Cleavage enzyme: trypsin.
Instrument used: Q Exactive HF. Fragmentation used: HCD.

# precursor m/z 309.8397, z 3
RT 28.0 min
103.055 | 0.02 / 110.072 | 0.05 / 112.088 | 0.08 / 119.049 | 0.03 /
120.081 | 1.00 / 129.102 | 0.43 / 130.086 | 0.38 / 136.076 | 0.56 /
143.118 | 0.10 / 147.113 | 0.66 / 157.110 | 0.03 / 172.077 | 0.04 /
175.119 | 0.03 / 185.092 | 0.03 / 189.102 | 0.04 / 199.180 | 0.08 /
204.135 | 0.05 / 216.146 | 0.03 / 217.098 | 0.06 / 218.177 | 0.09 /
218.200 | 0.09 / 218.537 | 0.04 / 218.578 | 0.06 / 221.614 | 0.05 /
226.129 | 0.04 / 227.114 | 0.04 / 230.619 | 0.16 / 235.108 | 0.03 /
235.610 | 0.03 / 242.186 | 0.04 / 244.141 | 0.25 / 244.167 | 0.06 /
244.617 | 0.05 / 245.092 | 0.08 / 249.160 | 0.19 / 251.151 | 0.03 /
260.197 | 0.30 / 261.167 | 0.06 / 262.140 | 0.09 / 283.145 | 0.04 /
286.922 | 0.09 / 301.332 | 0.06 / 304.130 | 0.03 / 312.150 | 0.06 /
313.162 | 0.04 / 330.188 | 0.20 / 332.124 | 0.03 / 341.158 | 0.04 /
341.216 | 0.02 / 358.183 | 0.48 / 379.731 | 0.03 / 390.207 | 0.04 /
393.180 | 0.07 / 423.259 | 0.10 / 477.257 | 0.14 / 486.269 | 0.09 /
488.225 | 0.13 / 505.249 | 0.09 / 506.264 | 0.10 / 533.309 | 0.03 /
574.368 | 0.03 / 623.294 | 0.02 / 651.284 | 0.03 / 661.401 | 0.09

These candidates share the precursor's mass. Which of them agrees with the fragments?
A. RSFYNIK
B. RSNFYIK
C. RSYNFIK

B. Matching the b and y ions to the spectrum gives 3 for A, 6 for B and 4 for C.

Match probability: 99%
Peak labels:
147.113,y(1) +K
260.197,y(2) +I
423.259,y(3) +Y
244.141,b(2) +RS
358.183,b(3) +N
505.249,b(4) +F
129.102,y(1)-H2O
130.086,y(1)-NH3
242.186,y(2)-H2O
226.129,b(2)-H2O
227.114,b(2)-NH3
341.158,b(3)-NH3
488.225,b(4)-NH3
244.617,b(4)-NH3^2
651.284,b(5)-NH3
216.146,a(2)
330.188,a(3)
477.257,a(4)
112.088,imm R-NH3
120.081,imm F
136.076,imm Y